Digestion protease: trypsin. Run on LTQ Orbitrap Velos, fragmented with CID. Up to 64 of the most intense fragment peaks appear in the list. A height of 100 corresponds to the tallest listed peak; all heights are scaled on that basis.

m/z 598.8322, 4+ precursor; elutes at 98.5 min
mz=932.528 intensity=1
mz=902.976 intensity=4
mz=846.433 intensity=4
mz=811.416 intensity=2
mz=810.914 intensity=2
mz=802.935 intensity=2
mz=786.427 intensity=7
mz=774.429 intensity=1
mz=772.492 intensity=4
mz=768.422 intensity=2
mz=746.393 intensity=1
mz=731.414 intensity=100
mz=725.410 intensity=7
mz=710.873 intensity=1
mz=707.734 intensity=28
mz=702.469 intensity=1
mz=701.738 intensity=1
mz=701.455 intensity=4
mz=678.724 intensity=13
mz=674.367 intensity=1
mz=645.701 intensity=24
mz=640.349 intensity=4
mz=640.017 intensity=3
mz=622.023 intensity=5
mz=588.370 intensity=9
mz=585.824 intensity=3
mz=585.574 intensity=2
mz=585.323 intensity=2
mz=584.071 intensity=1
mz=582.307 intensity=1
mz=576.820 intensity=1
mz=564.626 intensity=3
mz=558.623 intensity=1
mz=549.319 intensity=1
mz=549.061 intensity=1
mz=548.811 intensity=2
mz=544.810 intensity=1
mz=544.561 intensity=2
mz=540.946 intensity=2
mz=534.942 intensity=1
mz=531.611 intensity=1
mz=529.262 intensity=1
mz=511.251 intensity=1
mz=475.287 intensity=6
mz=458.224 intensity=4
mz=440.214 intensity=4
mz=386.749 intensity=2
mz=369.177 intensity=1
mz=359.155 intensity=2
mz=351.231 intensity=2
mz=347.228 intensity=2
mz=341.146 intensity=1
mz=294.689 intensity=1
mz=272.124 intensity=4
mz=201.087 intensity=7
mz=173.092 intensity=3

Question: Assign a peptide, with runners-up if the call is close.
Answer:
1) AQ(deam)ASVAPTDHSLKEAIALIQSLK (confidence 0.98)

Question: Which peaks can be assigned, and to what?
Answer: 173.092 = a2 | 201.087 = b2 | 272.124 = b3 | 294.689 = y5(2+) | 341.146 = b4-H2O | 347.228 = y3 | 351.231 = y6(2+) | 359.155 = b4 | 386.749 = y7(2+) | 440.214 = b5-H2O | 458.224 = b5 | 475.287 = y4 | 511.251 = b6-H2O | 529.262 = b6 | 540.946 = b16(3+) | 548.811 = y21(4+) | 549.061 = y21(4+)+i | 564.626 = b17(3+) | 588.370 = y5 | 622.023 = y17(3+) | 640.017 = b19(3+) | 640.349 = b19(3+)+i | 645.701 = y18(3+) | 678.724 = y19(3+) | 701.455 = y6 | 707.734 = y20(3+) | 731.414 = y21(3+) | 772.492 = y7 | 774.429 = y22(3+) | 810.914 = b16(2+) | 811.416 = b16(2+)+i | 846.433 = b17(2+) | 902.976 = b18(2+) | 932.528 = y17(2+)